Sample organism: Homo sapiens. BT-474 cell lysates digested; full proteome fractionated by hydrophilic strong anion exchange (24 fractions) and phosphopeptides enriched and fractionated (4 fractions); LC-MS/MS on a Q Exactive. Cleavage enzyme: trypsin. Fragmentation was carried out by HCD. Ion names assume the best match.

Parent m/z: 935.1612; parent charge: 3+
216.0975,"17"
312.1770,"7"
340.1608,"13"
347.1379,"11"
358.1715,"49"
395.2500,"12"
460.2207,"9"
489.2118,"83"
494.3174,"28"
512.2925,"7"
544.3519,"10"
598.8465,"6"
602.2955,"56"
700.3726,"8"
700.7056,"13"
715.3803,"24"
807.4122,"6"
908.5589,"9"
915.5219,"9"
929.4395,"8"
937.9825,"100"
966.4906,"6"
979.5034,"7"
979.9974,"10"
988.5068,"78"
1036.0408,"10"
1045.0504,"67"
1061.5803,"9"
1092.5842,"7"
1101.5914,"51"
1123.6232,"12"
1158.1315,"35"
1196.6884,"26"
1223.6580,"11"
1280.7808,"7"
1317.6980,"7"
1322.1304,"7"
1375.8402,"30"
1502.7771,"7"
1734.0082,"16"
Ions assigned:
312.1770  y2
512.2925  y4
1123.6232  y10
1317.6980  y12
1502.7771  y14
937.9825  y17++
988.5068  y18++
1045.0504  y19++
1101.5914  y20++
1158.1315  y21++
1223.6580  y22++
358.1715  b3
489.2118  b4
602.2955  b5
715.3803  b6
807.4122  y15-NH3++
979.5034  y18-H2O++
979.9974  y18-NH3++
1036.0408  y19-H2O++
1092.5842  y20-H2O++
340.1608  b3-H2O
216.0975  int. SQ
347.1379  int. SQM
460.2207  int. SQML
Sequence: (carb)-VSQMLILTPFQGQGHGAQLLETVHR (fairly confident)
PTMs: carbamylation on the N-terminus | Molecular formula: C123H199N37O36S | Calculated monoisotopic mass: 2802.4599 Da | Precursor error: +0.7 ppm | Cleavages seen: 11 of 24 | Protein match: Histone acetyltransferase type B catalytic subunit (HAT1, O14929) | Measured neutral mass: 2802.462 Da